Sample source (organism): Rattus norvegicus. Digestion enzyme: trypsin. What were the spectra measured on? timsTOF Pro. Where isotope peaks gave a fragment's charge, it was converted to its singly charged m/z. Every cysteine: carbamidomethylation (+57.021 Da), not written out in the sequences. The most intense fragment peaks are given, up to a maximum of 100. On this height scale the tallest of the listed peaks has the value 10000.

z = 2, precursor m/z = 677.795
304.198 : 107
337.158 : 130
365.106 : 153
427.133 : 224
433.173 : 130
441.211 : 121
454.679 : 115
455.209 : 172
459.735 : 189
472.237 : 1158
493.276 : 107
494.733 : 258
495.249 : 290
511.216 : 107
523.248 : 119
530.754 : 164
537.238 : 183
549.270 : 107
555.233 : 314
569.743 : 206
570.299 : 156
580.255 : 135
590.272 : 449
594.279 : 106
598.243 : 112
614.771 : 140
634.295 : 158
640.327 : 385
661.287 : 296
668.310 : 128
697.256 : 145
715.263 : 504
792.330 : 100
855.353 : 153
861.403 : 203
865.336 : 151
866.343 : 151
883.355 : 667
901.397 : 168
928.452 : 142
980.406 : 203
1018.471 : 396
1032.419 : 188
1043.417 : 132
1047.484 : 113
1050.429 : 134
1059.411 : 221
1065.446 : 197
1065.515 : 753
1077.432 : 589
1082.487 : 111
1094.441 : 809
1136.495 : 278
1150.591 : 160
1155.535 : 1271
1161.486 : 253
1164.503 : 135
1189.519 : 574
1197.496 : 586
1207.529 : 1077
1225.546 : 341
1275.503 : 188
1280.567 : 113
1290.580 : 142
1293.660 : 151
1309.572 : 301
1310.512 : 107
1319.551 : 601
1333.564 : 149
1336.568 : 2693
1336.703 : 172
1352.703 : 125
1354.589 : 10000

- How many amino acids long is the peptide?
  Residues: 11.

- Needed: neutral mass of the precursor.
  The expression (m/z − 1.00728) × 2 evaluates to 1353.575 Da.

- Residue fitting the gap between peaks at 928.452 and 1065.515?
  Gap of 137.063 observed, consistent with residue mass 137.059 for histidine (H).

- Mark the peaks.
  472.237 = y4+; 640.327 = y6+; 928.452 = y8+; 1065.515 = y9+; 1225.546 = y10+; 427.133 = b3+; 555.233 = b4+; 715.263 = b5+; 883.355 = b7+; 980.406 = b8+; 1094.441 = b9+; 1207.529 = b10+; 455.209 = y4-NH3+; 1047.484 = y9-H2O+; 697.256 = b5-H2O+; 865.336 = b7-H2O+; 433.173 = b7-H2O++; 1077.432 = b9-NH3+; 1189.519 = b10-H2O+; 855.353 = a7+; 1354.589 = p+; 493.276 = PAPNL internal; 866.343 = b7-H2O+ isotope

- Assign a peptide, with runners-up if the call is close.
  ECHKCPAPNLE [confident, 99%]

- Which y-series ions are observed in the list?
  y4, y6, y8, y9 and y10.